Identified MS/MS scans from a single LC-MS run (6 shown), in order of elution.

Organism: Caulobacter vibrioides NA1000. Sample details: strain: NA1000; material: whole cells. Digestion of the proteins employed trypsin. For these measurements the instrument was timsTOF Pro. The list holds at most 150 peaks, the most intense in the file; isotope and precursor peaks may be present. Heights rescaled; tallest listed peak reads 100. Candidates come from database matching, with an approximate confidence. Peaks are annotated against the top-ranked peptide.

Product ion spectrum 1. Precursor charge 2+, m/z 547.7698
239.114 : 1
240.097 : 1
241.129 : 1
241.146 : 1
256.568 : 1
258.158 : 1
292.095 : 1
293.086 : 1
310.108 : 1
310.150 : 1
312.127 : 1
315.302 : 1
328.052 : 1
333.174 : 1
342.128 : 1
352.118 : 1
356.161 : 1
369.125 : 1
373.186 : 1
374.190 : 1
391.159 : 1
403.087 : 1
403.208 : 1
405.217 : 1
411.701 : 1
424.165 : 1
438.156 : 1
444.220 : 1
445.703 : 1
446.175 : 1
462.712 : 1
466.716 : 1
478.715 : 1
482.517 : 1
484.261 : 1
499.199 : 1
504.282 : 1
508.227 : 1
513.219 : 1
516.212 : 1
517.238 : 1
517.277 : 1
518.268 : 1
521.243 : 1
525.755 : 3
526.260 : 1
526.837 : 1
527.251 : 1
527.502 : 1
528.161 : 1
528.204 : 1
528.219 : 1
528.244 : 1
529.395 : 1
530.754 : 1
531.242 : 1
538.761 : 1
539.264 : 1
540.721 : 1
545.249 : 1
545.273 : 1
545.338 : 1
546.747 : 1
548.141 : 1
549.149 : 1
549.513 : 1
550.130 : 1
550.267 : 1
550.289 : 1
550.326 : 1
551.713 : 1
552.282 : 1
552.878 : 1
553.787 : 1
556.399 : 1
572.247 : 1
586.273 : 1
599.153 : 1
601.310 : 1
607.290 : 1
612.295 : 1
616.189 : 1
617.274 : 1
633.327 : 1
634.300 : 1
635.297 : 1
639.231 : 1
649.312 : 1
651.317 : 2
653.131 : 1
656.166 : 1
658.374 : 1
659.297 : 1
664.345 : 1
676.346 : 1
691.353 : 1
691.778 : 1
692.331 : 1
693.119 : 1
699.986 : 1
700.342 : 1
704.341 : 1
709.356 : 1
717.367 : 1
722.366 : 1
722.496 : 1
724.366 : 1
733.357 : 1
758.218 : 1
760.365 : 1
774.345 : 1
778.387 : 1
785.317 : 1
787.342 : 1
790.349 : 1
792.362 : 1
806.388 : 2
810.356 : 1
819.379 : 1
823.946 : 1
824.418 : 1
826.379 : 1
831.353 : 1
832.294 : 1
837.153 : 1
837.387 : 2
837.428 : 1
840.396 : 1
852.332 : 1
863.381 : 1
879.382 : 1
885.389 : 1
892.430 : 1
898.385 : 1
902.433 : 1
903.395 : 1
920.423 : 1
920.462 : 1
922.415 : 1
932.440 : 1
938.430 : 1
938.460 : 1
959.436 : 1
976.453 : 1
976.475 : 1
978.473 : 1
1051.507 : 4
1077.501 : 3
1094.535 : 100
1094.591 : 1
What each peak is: {"403.21": "y3", "550.27": "y4", "651.32": "y5", "722.37": "y6", "837.39": "y7", "258.16": "b2", "373.19": "b3", "444.22": "b4", "545.27": "b5", "692.33": "b6", "806.39": "b7", "920.42": "b8", "634.30": "y5-NH3", "704.34": "y6-H2O", "819.38": "y7-H2O", "976.48": "y8-NH3", "241.13": "b2-NH3", "356.16": "b3-NH3", "527.25": "b5-H2O", "528.24": "b5-NH3", "903.40": "b8-NH3", "517.28": "a5", "664.35": "a6", "778.39": "a7", "892.43": "a8", "538.76": "parent-H2O²⁺", "1094.54": "parent", "374.19": "b3+i", "539.26": "parent-H2O²⁺+i", "635.30": "y5-NH3+i"}
Assignment: TRDATFNNR [highly likely]
PTMs: none

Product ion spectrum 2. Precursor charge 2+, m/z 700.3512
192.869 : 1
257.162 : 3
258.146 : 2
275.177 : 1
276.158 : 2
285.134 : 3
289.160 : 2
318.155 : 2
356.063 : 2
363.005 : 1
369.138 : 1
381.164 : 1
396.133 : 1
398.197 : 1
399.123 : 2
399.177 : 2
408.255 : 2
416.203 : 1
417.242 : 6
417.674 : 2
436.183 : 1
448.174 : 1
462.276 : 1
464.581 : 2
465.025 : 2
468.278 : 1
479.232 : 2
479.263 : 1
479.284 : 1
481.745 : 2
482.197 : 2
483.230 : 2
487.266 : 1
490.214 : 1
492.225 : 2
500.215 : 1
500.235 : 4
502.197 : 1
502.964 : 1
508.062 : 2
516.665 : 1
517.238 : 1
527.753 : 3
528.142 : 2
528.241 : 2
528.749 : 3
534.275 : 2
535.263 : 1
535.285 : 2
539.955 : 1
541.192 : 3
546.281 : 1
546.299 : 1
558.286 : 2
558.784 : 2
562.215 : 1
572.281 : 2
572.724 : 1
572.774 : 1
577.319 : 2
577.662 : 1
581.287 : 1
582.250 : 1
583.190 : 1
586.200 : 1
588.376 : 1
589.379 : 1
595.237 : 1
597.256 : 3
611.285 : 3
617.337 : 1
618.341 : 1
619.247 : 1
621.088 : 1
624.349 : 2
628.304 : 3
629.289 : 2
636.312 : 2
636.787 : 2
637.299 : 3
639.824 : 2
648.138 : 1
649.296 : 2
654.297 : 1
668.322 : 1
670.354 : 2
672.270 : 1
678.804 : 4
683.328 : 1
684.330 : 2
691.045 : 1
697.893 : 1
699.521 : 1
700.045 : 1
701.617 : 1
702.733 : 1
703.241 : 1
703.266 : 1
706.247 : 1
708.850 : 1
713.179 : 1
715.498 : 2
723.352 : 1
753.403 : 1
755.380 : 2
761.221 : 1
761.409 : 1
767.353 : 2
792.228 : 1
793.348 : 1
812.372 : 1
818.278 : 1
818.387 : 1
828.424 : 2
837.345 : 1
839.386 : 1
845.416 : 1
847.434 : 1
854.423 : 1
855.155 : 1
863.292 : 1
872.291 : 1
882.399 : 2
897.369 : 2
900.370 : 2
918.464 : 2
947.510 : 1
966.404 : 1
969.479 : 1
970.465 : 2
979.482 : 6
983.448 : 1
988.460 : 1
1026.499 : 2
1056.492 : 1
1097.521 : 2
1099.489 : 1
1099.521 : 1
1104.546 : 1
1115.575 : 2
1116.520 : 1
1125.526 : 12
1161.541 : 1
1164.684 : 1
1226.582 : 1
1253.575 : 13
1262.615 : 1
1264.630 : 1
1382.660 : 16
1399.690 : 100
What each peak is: {"417.24": "y4", "546.28": "y5", "617.34": "y6", "845.42": "y8", "1115.58": "y10", "558.29": "y10²⁺", "1262.62": "y11", "285.13": "b2", "399.18": "b3", "854.42": "b7", "983.45": "b8", "492.23": "b8²⁺", "527.75": "b9²⁺", "1125.53": "b10", "1253.58": "b11", "257.16": "y2-H2O", "258.15": "y2-NH3", "381.16": "b3-H2O", "483.23": "b8-H2O²⁺", "1399.69": "parent", "558.78": "y10²⁺+i"}
Assignment: HFNRPMAEAAQK [almost certain]
PTMs: none

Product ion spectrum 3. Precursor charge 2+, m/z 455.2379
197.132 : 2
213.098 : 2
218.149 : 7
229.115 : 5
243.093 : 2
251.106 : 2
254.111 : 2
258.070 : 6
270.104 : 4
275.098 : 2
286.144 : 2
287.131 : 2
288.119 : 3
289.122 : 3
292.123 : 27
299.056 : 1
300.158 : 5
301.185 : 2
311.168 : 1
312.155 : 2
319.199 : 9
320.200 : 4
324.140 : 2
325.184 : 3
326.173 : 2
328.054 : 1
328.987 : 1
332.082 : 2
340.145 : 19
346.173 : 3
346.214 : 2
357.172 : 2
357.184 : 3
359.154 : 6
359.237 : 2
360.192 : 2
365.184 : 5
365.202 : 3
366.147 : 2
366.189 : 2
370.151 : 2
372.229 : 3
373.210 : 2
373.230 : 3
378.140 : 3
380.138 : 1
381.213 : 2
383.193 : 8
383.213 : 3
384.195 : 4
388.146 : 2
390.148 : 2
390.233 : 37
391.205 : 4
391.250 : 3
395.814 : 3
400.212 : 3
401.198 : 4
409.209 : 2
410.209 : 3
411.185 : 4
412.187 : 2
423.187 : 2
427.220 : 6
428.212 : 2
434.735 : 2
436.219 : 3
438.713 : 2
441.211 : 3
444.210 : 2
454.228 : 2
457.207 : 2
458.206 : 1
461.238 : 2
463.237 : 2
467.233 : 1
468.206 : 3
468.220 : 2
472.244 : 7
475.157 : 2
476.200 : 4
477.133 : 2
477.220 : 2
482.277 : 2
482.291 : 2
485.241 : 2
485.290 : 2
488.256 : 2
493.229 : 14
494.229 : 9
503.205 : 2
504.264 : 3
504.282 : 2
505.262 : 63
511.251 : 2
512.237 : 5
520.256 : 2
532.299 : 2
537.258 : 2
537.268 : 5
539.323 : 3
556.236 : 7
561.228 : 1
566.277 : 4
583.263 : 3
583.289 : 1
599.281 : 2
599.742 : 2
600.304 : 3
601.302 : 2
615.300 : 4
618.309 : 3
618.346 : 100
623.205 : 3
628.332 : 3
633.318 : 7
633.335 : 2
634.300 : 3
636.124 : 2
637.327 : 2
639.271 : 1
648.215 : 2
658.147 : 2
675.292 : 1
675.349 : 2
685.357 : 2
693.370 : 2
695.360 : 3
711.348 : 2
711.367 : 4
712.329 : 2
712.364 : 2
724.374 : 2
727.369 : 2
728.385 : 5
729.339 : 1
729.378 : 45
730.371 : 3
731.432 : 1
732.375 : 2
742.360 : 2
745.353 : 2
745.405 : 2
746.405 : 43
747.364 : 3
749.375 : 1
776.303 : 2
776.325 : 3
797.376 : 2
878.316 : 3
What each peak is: {"218.15": "y2", "319.20": "y3", "390.23": "y4", "505.26": "y5", "618.35": "y6", "746.41": "y7", "301.19": "y3-H2O", "372.23": "y4-H2O", "373.21": "y4-NH3", "728.39": "y7-H2O", "729.38": "y7-NH3", "275.10": "b2-NH3", "675.29": "b6-NH3", "745.35": "b7-H2O", "288.12": "int(DAT)", "300.16": "int(IDA)", "359.15": "int(DATA)", "428.21": "int(QIDA)", "320.20": "y3+i"}
Assignment: YQIDATAK [almost certain]
PTMs: none

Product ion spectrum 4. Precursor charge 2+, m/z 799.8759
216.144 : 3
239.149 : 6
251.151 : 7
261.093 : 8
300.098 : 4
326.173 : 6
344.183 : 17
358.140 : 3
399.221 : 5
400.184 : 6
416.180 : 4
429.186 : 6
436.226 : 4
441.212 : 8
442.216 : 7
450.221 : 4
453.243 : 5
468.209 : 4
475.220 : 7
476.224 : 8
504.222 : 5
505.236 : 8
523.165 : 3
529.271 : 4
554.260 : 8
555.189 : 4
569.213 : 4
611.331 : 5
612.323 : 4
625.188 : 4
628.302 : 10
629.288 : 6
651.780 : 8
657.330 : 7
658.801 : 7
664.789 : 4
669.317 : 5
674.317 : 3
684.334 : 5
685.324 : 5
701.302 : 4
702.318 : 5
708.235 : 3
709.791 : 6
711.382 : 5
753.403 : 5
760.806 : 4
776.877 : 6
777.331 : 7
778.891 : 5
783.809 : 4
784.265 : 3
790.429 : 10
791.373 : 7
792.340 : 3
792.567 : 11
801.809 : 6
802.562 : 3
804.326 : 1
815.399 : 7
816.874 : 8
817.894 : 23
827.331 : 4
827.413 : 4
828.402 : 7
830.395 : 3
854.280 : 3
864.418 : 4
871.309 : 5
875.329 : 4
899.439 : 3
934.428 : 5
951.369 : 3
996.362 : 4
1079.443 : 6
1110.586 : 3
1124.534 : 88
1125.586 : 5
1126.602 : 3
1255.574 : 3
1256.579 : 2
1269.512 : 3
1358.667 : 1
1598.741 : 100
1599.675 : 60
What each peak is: {"441.21": "y3", "611.33": "y5", "827.41": "y7", "1124.53": "y10", "1255.57": "y11", "628.30": "y11²⁺", "344.18": "b3", "475.22": "b4", "505.24": "y9-H2O²⁺", "326.17": "b3-H2O", "554.26": "b5-H2O", "791.37": "parent-NH3²⁺", "1256.58": "y11+i"}
Assignment: LTEMPEATDAVHER [highly likely]
PTMs: none

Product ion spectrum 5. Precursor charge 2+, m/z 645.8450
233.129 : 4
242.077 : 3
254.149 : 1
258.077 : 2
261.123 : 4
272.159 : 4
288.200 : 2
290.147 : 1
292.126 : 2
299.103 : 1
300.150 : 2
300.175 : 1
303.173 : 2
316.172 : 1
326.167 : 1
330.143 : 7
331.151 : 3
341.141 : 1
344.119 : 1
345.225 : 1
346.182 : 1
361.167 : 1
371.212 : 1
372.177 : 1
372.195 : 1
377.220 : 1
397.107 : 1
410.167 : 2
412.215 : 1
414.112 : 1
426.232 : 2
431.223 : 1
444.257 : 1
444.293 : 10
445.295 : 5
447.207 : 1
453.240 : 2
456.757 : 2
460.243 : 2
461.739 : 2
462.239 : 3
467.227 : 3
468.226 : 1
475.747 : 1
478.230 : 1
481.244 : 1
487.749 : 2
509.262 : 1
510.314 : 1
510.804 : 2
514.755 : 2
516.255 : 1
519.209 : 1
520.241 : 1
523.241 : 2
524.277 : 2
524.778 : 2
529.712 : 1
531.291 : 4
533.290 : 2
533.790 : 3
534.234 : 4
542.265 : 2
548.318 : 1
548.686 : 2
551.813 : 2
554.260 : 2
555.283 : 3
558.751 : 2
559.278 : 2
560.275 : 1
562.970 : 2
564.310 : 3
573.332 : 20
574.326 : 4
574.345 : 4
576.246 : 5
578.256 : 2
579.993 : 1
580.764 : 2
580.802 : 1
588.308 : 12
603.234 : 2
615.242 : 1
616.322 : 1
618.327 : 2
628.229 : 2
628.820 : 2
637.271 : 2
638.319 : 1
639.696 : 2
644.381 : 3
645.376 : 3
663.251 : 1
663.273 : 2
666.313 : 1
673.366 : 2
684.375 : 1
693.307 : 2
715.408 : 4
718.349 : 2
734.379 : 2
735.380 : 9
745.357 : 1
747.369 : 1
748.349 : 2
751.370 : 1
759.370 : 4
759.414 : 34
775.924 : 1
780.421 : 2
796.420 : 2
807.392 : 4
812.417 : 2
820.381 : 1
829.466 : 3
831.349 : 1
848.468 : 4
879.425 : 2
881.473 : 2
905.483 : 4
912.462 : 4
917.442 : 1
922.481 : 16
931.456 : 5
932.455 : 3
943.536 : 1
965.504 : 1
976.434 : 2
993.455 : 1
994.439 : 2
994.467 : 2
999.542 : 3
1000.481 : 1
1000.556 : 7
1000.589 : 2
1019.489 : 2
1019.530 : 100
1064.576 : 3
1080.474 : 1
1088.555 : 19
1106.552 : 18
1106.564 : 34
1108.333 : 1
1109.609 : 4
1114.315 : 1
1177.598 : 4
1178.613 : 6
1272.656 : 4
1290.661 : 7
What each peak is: {"288.20": "y2", "444.29": "y4", "573.33": "y5", "759.41": "y6", "922.48": "y7", "461.74": "y7²⁺", "1019.53": "y8", "1106.56": "y9", "1177.60": "y10", "272.16": "b3", "718.35": "b6", "371.21": "y6-H2O²⁺", "1088.56": "y9-H2O", "254.15": "b3-H2O", "233.13": "int(PY-CO)", "261.12": "int(PY)", "534.23": "int(SPYW)", "576.25": "int(PYWE)", "445.30": "y4+i"}
Assignment: LASPYWEGVLR [almost certain]
PTMs: none

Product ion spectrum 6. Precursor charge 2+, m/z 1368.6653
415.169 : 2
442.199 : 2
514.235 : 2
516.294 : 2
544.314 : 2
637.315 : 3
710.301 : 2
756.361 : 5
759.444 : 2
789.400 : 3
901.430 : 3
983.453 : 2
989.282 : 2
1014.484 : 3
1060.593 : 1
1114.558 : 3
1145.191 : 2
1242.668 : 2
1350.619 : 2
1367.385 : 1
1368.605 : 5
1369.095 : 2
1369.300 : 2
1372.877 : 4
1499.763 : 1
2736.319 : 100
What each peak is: {"516.29": "y4", "789.40": "y7", "1014.48": "y10", "1499.76": "y15", "415.17": "b4", "514.24": "b5", "756.36": "b7", "2736.32": "parent"}
Assignment: DPMAVIEPEASPLTAEAPAGEGSPMLR [highly likely]
PTMs: none